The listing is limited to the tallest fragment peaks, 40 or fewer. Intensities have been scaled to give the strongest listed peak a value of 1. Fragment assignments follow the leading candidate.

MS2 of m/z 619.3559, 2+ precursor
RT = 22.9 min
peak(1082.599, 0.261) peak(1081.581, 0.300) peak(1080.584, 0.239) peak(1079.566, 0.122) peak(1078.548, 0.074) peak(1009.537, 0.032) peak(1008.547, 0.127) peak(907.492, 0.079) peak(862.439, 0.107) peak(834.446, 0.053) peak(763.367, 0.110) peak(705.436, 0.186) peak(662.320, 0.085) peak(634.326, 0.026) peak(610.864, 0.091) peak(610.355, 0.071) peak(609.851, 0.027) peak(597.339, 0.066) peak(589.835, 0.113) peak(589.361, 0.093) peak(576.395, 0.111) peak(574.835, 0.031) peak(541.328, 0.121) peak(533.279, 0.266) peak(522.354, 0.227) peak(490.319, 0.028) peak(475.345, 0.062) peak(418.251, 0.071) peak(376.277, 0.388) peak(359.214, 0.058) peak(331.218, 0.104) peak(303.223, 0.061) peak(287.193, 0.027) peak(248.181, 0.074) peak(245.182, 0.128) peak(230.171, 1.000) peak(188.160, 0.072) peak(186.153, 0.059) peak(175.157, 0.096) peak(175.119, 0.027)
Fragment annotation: {"376.277": "y1", "475.345": "y2", "576.395": "y3", "705.436": "y4", "907.492": "y6", "331.218": "b1", "418.251": "b2", "533.279": "b3", "662.320": "b4", "763.367": "b5", "862.439": "b6", "303.223": "a1", "634.326": "a4", "834.446": "a6", "610.355": "prec-H2O 2+", "230.171": "tag ion"}
Top hit: [TMT6plex]-TSDETVK[TMT6plex] (99%)
Modified residues: a TMT 6/10/11-plex tag on the N-terminus and a TMT 6/10/11-plex tag on K7; Formula: C47[13C]8H94N10[15N]2O19; Calculated monoisotopic mass: 1236.6967 Da; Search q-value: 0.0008; Protein match: Elastin microfibril interfacer 1a (emilin1a, I3IYD9); Location: 471-477; Organism: Oreochromis niloticus; Order taken from the database: none

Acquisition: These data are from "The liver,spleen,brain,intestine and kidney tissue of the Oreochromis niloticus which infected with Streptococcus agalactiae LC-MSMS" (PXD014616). The biological material was derived from Oreochromis niloticus niloticus. Recorded for this sample: fraction: 5. The peptides result from digestion with trypsin. The instrument was Q Exactive, and the fragmentation method was HCD.